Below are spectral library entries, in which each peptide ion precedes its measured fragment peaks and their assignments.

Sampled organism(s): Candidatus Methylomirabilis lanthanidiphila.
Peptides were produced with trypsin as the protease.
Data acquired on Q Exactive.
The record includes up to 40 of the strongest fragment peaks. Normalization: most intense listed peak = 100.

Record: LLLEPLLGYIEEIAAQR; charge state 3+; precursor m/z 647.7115
(120.08, 21)
(129.10, 11)
(136.08, 72) [imm Y]
(143.12, 15) [internal-LG-CO]
(155.07, 12)
(171.11, 9) [internal-LG]
(175.12, 25) [y1]
(183.15, 21) [internal-PL-CO]
(199.18, 45) [a2]
(210.03, 8)
(211.14, 20) [internal-PL]
(215.14, 16) [internal-LE-CO]
(227.18, 31) [b2]
(243.13, 20) [internal-LE]
(259.09, 8) [internal-EE]
(286.15, 8) [y2-NH3]
(303.18, 11) [y2]
(324.23, 16) [internal-PLL]
(356.22, 8) [internal-LLE]
(374.22, 39) [y3]
(420.23, 8)
(437.31, 7)
(445.25, 80) [y4]
(516.32, 11)
(517.30, 7)
(558.34, 44) [y5]
(616.36, 8)
(657.40, 12)
(687.38, 53) [y6]
(733.40, 16)
(734.39, 8)
(786.44, 11)
(798.41, 12) [y7-H2O]
(816.42, 100) [y7]
(846.47, 14)
(849.55, 20) [b8]
(899.52, 12)
(929.51, 19) [y8]
(1012.61, 13) [b9]
(1149.58, 22) [y10]
How sure: 99%